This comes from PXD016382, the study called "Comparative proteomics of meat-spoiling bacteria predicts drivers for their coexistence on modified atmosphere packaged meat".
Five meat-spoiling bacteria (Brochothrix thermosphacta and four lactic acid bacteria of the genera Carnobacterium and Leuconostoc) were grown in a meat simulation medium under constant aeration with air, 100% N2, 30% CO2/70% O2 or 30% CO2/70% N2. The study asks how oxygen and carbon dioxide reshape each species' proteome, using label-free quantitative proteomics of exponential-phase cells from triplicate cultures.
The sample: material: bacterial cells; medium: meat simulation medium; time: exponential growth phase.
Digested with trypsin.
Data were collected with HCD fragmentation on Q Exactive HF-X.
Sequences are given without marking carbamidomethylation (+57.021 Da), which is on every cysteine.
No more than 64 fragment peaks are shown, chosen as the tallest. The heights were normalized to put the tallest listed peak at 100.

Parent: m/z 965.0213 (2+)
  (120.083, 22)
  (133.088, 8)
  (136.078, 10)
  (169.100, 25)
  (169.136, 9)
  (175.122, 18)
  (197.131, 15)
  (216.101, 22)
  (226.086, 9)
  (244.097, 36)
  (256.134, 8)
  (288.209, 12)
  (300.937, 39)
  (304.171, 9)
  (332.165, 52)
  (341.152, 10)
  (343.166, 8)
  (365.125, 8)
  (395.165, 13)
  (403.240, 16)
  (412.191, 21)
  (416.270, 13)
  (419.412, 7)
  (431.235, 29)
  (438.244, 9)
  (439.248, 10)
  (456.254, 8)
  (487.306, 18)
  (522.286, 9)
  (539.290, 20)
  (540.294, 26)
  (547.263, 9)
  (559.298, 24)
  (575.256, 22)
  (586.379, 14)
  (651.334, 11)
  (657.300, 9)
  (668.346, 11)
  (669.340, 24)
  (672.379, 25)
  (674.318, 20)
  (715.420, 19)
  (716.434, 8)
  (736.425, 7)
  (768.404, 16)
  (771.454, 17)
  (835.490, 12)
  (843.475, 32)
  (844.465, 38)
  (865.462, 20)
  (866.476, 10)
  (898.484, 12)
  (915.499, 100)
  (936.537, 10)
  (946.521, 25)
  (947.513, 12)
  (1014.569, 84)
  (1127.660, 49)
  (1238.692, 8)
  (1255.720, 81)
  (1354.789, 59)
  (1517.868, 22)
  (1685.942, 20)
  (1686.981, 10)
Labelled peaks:
175.122: y1
288.209: y2
416.270: y3
487.306: y4
586.379: y5
715.420: y6
844.465: y7
915.499: y8
1014.569: y9
1127.660: y10
1255.720: y11
1354.789: y12
1517.868: y13
1685.942: y15
843.475: y15^2
244.097: b2
341.152: b3
412.191: b4
575.256: b5
674.318: b6
898.484: y8-17
1238.692: y11-17
226.086: b2-18
395.165: b4-17
657.300: b6-17
216.101: a2
547.263: a5
169.100: int(PA)
332.165: int(PAY)
431.235: int(PAYV)
559.298: int(PAYVQ)
672.379: int(PAYVQL)
136.078: imm. Y
Best match: NEPAYVQLVAEEVAQLR
Confidence: 0.99
Not ruled out: -
Precursor error: +14.4 ppm; Matched intensity: 69%; Cleavages seen: 15 of 16; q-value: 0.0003; Residues whose order the peaks leave open: N1-E2